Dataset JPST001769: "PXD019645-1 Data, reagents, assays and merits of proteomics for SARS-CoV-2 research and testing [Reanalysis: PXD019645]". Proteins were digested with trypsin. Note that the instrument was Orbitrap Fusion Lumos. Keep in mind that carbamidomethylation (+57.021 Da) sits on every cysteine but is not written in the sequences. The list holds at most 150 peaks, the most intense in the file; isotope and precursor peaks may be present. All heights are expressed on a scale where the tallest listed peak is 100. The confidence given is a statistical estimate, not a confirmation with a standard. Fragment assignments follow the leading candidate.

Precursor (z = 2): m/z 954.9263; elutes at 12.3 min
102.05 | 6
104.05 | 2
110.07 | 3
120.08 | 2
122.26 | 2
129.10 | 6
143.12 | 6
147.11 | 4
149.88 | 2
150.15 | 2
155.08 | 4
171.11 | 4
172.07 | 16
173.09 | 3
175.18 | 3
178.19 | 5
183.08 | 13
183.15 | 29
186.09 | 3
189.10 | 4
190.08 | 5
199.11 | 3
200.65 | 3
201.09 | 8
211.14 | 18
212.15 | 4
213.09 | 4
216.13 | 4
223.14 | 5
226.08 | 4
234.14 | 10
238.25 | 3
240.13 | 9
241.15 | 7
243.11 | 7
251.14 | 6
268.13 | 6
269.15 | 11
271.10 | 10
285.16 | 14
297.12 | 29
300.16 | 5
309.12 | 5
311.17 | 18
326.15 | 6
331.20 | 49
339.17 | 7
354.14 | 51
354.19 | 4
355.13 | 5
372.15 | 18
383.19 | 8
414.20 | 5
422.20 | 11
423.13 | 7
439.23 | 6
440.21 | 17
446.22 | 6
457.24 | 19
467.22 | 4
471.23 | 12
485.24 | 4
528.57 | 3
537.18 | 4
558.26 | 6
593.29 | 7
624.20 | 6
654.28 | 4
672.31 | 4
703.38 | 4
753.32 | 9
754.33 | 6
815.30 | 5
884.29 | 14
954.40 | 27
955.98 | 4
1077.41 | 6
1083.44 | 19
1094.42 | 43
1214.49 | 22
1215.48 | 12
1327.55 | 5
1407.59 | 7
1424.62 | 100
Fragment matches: 147.11 (y1) | 234.14 (y2) | 331.20 (y3) | 446.22 (y4) | 593.29 (y5) | 753.32 (y6) | 1083.44 (y9) | 1214.49 (y10) | 1327.55 (y11) | 1424.62 (y12) | 201.09 (b2) | 372.15 (b4) | 485.24 (b5) | 129.10 (y1-H2O) | 216.13 (y2-H2O) | 1407.59 (y12-NH3) | 183.08 (b2-H2O) | 297.12 (b3-H2O) | 354.14 (b4-H2O) | 467.22 (b5-H2O) | 102.05 (a1) | 173.09 (a2) | 457.24 (a5) | 143.12 (int GL-CO) | 171.11 (int GL) | 172.07 (int NG) | 183.15 (int LP-CO) | 186.09 (int AN) | 211.14 (int LP) | 213.09 (int DP) | 243.11 (int ANG) | 285.16 (int NGL) | 423.13 (int CFD) | 471.23 (int PIME) | 537.18 (int NCFD) | 558.26 (int PIMES) | 104.05 (imm(M)) | 120.08 (imm(F)) | 212.15 (int LP isotope)
Leading candidate: EANGLPIMESNCFDPSK (secure)
PTMs: only the fixed ones | Share of listed intensity explained: 62% | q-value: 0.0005 | Order not fixed by the main ion series: E1-A2, N3-G4, E9-N11